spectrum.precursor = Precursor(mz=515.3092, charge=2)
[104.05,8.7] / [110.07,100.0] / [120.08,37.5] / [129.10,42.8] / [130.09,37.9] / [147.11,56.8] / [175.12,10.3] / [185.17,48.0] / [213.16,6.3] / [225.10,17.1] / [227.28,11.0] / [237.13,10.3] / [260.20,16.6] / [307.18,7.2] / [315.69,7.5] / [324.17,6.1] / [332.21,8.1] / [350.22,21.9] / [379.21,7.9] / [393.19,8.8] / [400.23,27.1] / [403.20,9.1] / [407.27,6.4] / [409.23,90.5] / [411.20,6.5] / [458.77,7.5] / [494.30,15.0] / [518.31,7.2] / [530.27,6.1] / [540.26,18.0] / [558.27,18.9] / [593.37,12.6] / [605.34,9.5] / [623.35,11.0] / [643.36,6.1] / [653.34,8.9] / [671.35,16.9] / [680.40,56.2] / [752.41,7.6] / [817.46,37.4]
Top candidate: LVHSVSFLK
Est. probability: 99%
Error: +1.9 ppm
Intensity explained: 83%
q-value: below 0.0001
Measured neutral mass: 1028.604 Da
Residues the ladder does not order: none
Ion assignments:
[104.05,8.7] = ? / [110.07,100.0] = imm H / [120.08,37.5] = imm F / [129.10,42.8] = y1-H2O / [130.09,37.9] = y1-NH3 / [147.11,56.8] = y1 / [175.12,10.3] = ? / [185.17,48.0] = a2 / [213.16,6.3] = b2 / [225.10,17.1] = internal HS / [227.28,11.0] = ? / [237.13,10.3] = internal VH / [260.20,16.6] = y2 / [307.18,7.2] = ? / [315.69,7.5] = ? / [324.17,6.1] = internal VHS / [332.21,8.1] = b3-H2O / [350.22,21.9] = b3 / [379.21,7.9] = ? / [393.19,8.8] = ? / [400.23,27.1] = y7-H2O++ / [403.20,9.1] = ? / [407.27,6.4] = y3 / [409.23,90.5] = y7++ / [411.20,6.5] = internal HSVS / [458.77,7.5] = y8++ / [494.30,15.0] = y4 / [518.31,7.2] = b5-H2O / [530.27,6.1] = ? / [540.26,18.0] = ? / [558.27,18.9] = ? / [593.37,12.6] = y5 / [605.34,9.5] = b6-H2O / [623.35,11.0] = b6 / [643.36,6.1] = ? / [653.34,8.9] = ? / [671.35,16.9] = ? / [680.40,56.2] = y6 / [752.41,7.6] = b7-H2O / [817.46,37.4] = y7

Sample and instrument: The proteins were cleaved with trypsin. Fragmented by HCD.